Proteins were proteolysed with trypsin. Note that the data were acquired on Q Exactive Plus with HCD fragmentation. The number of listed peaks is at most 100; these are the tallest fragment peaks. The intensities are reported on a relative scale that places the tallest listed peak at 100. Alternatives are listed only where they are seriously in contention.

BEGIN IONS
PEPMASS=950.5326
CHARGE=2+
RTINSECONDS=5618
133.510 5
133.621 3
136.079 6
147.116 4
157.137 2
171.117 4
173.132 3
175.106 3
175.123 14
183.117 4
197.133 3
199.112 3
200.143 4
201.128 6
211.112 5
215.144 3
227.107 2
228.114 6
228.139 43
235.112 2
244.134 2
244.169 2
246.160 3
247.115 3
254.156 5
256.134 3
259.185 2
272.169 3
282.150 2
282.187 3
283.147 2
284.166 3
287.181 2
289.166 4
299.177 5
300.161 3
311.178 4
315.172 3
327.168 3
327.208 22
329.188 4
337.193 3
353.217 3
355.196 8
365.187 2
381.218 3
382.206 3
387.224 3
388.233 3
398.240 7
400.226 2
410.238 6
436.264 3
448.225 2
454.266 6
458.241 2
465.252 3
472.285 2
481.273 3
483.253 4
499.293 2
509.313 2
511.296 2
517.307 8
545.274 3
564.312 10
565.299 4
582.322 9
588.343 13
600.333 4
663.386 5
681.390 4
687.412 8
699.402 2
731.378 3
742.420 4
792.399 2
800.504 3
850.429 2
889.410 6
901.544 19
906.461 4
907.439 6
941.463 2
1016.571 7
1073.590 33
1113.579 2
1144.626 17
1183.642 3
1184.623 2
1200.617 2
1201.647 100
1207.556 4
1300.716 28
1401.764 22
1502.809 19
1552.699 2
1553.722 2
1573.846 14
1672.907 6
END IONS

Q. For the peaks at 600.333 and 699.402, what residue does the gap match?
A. A residue mass of 99.068, that of valine (V), matches the observed gap of 99.069.

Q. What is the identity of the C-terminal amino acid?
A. Arginine (R).

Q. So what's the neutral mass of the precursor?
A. In daltons, 1899.051, from (m/z − 1.00728) × 2.

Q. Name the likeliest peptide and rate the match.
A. VQVATTVGAGDTLVAGTIAR (very strong, 99%)

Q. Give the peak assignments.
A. 517.307 y(5), 588.343 y(6), 687.412 y(7), 800.504 y(8), 901.544 y(9), 1016.571 y(10), 1073.590 y(11), 1144.626 y(12), 1201.647 y(13), 1300.716 y(14), 1401.764 y(15), 1502.809 y(16), 1573.846 y(17), 1672.907 y(18), 398.240 b(4), 600.333 b(6), 699.402 b(7), 1183.642 y(13)-18, 1184.623 y(13)-17, 481.273 b(5)-18, 582.322 b(6)-18, 681.390 b(7)-18

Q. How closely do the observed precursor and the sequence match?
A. Calc. m/z 950.5285, error +4.3 ppm.

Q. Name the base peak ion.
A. Peak at m/z 1201.647, assigned y(13): the last 13 residues (GAGDTLVAGTIAR), charge 1+.

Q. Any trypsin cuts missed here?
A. It has none.